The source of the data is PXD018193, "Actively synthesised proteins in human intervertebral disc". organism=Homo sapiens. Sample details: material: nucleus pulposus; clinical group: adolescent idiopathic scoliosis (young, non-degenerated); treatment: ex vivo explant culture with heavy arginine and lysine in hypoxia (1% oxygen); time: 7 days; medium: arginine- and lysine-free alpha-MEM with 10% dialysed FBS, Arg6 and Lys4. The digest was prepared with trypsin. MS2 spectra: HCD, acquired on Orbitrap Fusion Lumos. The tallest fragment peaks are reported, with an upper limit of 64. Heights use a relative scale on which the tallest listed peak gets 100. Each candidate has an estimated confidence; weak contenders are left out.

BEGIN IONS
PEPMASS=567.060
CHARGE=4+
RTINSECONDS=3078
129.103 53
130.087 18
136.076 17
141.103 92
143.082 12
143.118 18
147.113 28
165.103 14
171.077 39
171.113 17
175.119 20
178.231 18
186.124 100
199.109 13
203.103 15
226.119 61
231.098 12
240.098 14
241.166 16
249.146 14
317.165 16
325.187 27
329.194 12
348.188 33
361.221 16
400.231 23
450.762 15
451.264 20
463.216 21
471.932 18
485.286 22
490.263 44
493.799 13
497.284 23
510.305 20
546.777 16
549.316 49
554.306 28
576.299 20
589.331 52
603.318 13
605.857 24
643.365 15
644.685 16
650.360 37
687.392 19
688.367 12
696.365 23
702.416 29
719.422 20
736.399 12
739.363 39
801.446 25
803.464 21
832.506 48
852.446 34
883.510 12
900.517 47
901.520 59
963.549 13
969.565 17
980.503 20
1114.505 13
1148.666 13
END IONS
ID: (cam)-KMPPRVPTAIHQLYLDSNK - more likely than not or K(cam)MPPRVPTAIHQLYLDSNK - less likely
Source protein: Prolargin (PRELP, P51888)
Protein positions: 235-253
Measured neutral mass: 2264.211 Da
Peaks accounted for (first sequence): y_1-H2O at 129.103, y_1-NH3 at 130.087, immonium Y at 136.076, y_1 at 147.113, b_1 at 186.124, b_2 at 317.165, b_5-H2O++ at 325.187, y_3 at 348.188, y_4 at 463.216, b_12+++ at 471.932, y_5 at 576.299, b_11++ at 643.365, y_17+++ at 650.360, y_6 at 739.363, y_7 at 852.446, y_8 at 980.503, b_10 at 1148.666